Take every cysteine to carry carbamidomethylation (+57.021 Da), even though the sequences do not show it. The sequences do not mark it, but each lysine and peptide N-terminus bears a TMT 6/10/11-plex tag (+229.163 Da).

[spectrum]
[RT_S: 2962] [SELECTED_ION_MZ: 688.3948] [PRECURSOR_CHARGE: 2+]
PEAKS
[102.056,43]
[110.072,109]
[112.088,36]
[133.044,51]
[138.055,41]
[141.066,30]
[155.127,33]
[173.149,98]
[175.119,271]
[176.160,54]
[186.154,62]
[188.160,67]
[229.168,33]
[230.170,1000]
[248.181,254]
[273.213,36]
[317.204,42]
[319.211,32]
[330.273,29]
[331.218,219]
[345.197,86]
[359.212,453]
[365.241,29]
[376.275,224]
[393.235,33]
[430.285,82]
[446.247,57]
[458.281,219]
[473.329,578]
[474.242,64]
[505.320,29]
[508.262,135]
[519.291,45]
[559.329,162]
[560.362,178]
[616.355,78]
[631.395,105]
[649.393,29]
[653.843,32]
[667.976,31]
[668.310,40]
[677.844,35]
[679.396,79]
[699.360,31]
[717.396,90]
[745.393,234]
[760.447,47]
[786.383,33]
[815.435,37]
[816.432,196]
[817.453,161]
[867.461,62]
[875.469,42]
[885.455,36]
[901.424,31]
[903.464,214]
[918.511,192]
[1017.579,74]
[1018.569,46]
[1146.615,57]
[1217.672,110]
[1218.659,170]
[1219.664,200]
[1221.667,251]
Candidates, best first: {"EVTGEASPK": "99%"}
Formula: C54[13C]8H104N12[15N]2O20
Calculated mass: 1374.7760 Da
Matched intensity: 61%
Bonds covered: 8 of 8
Fragment matches: y(1) (376.28), y(2) (473.33), y(3) (560.36), y(4) (631.40), y(5) (760.45), y(6) (817.45), y(7) (918.51), y(8) (1017.58), b(1) (359.21), b(2) (458.28), b(3) (559.33), b(4) (616.36), b(5) (745.39), b(6) (816.43), b(7) (903.46), b(7)-H2O (885.46), a(1) (331.22), a(2) (430.29), a(5) (717.40), a(7) (875.47), precursor-H2O²⁺ (679.40), immonium E (102.06), intact tag (230.17)

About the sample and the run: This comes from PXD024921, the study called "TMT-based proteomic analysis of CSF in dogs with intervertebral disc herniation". The sample is from Canis lupus familiaris. Sample conditions: material: cerebrospinal fluid; multiplexed groups: intervertebral disc herniation and healthy control, with pooled internal standard. The digest was prepared with trypsin. Instrument used: Q Exactive Plus.